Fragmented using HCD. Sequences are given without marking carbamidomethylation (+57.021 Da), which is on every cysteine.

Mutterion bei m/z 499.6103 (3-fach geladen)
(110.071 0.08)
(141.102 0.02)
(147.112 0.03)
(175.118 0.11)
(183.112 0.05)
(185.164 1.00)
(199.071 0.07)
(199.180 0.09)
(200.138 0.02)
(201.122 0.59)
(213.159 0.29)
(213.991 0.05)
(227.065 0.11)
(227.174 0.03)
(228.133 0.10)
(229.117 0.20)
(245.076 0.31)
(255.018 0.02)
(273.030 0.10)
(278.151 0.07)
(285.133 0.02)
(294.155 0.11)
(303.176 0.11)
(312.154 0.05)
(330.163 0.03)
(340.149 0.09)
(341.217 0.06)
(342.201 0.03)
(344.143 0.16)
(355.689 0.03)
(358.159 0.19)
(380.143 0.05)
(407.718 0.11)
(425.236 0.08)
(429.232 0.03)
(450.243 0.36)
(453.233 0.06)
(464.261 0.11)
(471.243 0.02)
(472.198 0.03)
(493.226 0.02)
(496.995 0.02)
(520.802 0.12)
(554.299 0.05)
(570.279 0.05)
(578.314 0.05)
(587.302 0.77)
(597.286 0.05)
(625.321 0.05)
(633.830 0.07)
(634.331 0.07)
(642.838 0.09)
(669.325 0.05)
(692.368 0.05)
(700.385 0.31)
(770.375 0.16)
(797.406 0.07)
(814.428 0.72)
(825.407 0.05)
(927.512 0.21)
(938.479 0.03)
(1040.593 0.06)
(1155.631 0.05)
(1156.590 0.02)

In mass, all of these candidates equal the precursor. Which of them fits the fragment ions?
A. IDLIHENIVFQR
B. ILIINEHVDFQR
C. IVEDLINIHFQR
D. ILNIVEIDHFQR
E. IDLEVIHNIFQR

Select C (IVEDLINIHFQR). In terms of matched b and y ions, the counts are 8 for A, 5 for B, 18 for C, 9 for D and 13 for E.

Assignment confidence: secure
Ion assignments:
175.118	y1
303.176	y2
450.243	y3
587.302	y4
294.155	y4^2+
700.385	y5
814.428	y6
407.718	y6^2+
927.512	y7
464.261	y7^2+
1040.593	y8
520.802	y8^2+
1155.631	y9
578.314	y9^2+
642.838	y10^2+
692.368	y11^2+
213.159	b2
342.201	b3
570.279	y4-NH3
797.406	y6-NH3
633.830	y10-H2O^2+
185.164	a2
199.180	LI-CO internal
200.138	IN-CO internal
201.122	VE-CO internal
227.065	ED-H2O internal
227.174	LI internal
228.133	IN internal
229.117	VE internal
245.076	ED internal
285.133	HF internal
340.149	EDL-H2O internal
341.217	LIN internal
344.143	VED internal
358.159	EDL internal
471.243	EDLI internal
110.071	imm H
634.331	y10-H2O^2+ M+1